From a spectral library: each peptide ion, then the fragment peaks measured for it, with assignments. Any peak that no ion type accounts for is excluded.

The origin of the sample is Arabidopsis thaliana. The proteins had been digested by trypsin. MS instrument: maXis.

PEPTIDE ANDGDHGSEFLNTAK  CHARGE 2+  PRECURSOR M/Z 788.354
mz[218.149] = 29 y2
mz[319.198] = 30 y3
mz[433.240] = 34 y4
mz[473.164] = 28 b5
mz[546.324] = 23 y5
mz[552.278] = 55 y10++
mz[582.228] = 43 a6
mz[610.219] = 54 b6
mz[629.261] = 19 b12++
mz[638.301] = 37 y12++
mz[670.775] = 16 b13-H2O++
mz[695.811] = 22 y13++
mz[779.354] = 16 precursor-H2O++
mz[779.848] = 52 precursor-NH3++
mz[909.467] = 49 y8
mz[966.491] = 100 y9
mz[1030.385] = 42 b10
mz[1103.548] = 21 y10
mz[1143.471] = 53 b11
Estimated confidence: 99%